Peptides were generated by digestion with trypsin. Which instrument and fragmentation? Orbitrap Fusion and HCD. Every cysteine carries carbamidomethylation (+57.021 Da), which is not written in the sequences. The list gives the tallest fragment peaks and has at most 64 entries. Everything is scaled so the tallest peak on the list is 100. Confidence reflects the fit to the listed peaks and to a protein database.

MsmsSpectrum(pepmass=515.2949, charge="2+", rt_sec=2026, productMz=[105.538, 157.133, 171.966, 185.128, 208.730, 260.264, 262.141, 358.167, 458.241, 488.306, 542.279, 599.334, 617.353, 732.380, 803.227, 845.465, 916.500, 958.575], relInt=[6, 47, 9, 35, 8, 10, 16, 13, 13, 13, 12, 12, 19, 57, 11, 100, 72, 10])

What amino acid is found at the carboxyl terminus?
Lysine, written K.

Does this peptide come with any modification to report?
Yes, the peptide has deamidation on N4.

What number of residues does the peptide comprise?
It contains 9 residues.

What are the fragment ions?
262.14: y2+, 488.31: y4+, 617.35: y5+, 732.38: y6+, 845.47: y7+, 916.50: y8+, 185.13: b2+, 542.28: b5+, 157.13: a2+

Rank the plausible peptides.
IAIN[Deamidated]ELIDK, firm, 99%